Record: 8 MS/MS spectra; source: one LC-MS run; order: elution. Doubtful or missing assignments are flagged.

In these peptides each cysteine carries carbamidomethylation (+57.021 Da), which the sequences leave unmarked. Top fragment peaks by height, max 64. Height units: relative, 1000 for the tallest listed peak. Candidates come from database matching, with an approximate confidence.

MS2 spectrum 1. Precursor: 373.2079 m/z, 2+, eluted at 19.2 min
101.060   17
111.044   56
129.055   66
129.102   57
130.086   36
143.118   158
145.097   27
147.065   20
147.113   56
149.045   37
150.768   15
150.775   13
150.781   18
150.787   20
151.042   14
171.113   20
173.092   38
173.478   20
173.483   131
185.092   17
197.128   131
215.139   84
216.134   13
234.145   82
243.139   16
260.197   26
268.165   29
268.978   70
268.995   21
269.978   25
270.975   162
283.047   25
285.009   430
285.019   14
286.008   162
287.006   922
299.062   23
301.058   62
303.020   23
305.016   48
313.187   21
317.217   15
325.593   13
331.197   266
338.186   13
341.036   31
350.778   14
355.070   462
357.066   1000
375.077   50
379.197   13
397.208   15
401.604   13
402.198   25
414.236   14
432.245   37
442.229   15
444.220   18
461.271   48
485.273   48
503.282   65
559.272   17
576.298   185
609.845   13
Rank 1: ELATPSK (fairly confident)
Cleavages seen: 5 of 6
Fragment annotation:
129.102	y1-18
130.086	y1-17
147.113	y1
215.139	a2
216.134	y2-18
234.145	y2
243.139	y5-18(2+)
313.187	y3-18
331.197	y3
397.208	b4-18
414.236	y4-18
432.245	y4
485.273	y5-18
503.282	y5

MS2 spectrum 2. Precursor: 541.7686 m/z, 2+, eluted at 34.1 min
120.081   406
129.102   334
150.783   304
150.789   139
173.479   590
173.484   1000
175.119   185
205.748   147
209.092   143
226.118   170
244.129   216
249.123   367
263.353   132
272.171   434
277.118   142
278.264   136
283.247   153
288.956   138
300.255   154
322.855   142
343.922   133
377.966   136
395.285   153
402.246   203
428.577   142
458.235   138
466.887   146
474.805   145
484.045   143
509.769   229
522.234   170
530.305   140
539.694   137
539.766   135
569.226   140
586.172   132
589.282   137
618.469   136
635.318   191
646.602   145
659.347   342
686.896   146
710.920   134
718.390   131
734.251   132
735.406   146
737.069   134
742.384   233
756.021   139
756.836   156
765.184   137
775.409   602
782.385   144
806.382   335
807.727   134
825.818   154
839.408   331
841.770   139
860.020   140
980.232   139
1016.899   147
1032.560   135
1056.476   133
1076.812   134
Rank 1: DKGFIAEM(ox)R (fairly confident)
Cleavages seen: 5 of 8
Fragment annotation:
120.081	immonium F
175.119	y1
226.118	b2-18
244.129	b2
458.235	y4-64
509.769	precursor-64(2+)
522.234	y4
635.318	y5
718.390	y6-64
775.409	y7-64
782.385	y6
839.408	y7
Probably mixed in: FEM(ox)EQNLR, charge 2, m/z 541.75; its peaks: b2 277.118, y3 402.246, y4 530.305, y5 659.347, y6 806.382

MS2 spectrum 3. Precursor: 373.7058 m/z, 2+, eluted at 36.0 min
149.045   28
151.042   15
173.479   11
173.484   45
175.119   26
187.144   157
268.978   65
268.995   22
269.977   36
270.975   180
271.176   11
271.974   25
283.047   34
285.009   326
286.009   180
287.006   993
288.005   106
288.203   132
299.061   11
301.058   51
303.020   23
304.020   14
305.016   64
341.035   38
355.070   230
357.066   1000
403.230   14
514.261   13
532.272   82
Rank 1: TLANAEK (tentative)
Fragment annotation:
187.144	a2
514.261	y5-18
532.272	y5

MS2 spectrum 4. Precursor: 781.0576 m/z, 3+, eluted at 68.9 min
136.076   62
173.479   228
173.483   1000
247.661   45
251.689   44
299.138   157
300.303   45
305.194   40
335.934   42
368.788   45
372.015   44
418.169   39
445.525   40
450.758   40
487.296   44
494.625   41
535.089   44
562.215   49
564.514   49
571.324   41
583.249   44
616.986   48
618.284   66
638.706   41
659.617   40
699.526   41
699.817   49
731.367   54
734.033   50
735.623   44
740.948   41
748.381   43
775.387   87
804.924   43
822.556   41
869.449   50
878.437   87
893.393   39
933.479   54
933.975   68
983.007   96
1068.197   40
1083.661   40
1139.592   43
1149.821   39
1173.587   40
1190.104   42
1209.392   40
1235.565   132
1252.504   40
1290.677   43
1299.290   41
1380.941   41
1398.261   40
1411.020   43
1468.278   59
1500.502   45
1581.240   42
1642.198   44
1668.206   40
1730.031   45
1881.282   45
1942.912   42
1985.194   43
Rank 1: AASM(ox)VQELIGGEHANTSQVVQR (fairly confident)
Cleavages seen: 6 of 21
Fragment annotation:
748.381	y14(2+)
775.387	precursor-17(3+)
804.924	y15(2+)
869.449	y16(2+)
933.479	y17(2+)
933.975	y17(2+) 13C
983.007	y18(2+)
1139.592	y10

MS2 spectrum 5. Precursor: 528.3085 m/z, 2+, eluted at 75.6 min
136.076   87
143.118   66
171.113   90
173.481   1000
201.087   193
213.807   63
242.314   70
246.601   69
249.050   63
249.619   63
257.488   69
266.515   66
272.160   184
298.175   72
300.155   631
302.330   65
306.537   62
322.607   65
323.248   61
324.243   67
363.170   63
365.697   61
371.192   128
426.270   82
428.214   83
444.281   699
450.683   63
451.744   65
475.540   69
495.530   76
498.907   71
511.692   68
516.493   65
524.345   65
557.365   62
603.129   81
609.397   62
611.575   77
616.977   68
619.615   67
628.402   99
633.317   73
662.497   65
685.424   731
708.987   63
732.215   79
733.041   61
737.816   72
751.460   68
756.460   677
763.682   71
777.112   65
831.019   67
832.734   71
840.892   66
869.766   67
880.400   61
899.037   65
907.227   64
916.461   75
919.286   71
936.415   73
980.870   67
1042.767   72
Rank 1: QLEEKPALK (tentative)
Fragment annotation:
371.192	b3
685.424	y6

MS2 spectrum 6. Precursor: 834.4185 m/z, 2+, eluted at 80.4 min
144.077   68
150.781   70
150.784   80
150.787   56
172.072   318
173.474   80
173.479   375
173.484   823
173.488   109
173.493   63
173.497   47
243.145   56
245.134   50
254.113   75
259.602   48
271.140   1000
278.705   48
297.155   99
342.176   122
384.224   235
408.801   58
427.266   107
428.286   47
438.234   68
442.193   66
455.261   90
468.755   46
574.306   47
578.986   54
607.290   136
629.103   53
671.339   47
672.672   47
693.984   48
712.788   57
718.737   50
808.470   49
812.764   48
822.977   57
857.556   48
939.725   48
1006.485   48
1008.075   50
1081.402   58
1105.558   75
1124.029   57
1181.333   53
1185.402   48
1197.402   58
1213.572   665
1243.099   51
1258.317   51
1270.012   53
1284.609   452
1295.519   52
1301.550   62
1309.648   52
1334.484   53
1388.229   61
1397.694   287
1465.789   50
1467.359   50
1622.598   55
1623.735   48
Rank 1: NGVIAPDQTTFDYVK (fairly confident)
Cleavages seen: 5 of 14
Fragment annotation:
144.077	a2
172.072	b2
243.145	a3
254.113	b3-17
271.140	b3
384.224	b4
427.266	a5
438.234	b5-17
442.193	internal PDQT
455.261	b5
607.290	y10(2+)
671.339	y5
1213.572	y10
1284.609	y11
1397.694	y12

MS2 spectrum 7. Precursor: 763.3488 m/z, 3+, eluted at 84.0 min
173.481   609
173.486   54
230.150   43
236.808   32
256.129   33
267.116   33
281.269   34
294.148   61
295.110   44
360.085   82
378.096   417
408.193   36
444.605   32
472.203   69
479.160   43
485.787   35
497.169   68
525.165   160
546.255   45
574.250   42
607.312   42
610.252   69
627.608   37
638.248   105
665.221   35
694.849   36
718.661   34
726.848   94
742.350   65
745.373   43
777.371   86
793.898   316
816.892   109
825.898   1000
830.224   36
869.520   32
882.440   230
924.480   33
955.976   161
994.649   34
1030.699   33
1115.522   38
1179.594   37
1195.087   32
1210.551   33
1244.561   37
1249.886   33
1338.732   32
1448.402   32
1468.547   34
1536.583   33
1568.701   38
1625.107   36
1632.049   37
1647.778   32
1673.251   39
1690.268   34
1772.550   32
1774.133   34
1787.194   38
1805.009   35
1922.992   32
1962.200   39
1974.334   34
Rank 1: DDM(ox)FLPTGTDESDKLAEIM(ox)K (fairly confident)
Cleavages seen: 8 of 19
Fragment annotation:
230.150	y2-64
256.129	internal PTG
267.116	internal M(ox)F-28
294.148	y2
295.110	internal M(ox)F
360.085	b3-18
378.096	b3
408.193	internal M(ox)FL
472.203	internal PTGTD
497.169	a4
525.165	b4
574.250	b5-64
607.312	y5
610.252	a5
638.248	b5
694.849	y13-64(2+)
726.848	y13(2+)
745.373	y14-64(2+)
777.371	y14(2+)
793.898	y15-64(2+)
816.892	y15-18(2+)
825.898	y15(2+)
882.440	y16(2+)
955.976	y17(2+)
1179.594	y10

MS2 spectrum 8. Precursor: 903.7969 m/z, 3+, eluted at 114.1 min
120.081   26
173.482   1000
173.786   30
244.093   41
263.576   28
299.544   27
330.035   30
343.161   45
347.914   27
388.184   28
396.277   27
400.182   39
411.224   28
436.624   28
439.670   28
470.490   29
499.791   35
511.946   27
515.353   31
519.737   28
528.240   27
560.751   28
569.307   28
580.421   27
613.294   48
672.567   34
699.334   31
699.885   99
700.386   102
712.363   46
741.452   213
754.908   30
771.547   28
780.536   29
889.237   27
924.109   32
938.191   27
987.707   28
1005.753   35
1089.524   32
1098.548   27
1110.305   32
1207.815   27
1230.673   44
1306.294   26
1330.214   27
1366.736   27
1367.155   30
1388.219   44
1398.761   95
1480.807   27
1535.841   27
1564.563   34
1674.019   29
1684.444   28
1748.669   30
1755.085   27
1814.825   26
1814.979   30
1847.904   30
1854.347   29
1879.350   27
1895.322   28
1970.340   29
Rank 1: GVDQAAAVNDLEQPAFDNLPELAALK (fairly confident)
Cleavages seen: 7 of 25
Fragment annotation:
120.081	immonium F
343.161	internal VDQ
400.182	b4
411.224	internal PELA
515.353	y5
613.294	b7
699.885	y13(2+)
700.386	y13(2+) 13C
712.363	b8
741.452	y7
754.908	y14-18(2+)
1230.673	y11
1398.761	y13

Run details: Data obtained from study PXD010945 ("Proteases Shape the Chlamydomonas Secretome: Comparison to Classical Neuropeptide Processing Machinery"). The sample was prepared from Chlamydomonas reinhardtii. The digesting enzyme was trypsin. The spectra come from Orbitrap Fusion, and fragmentation was by HCD.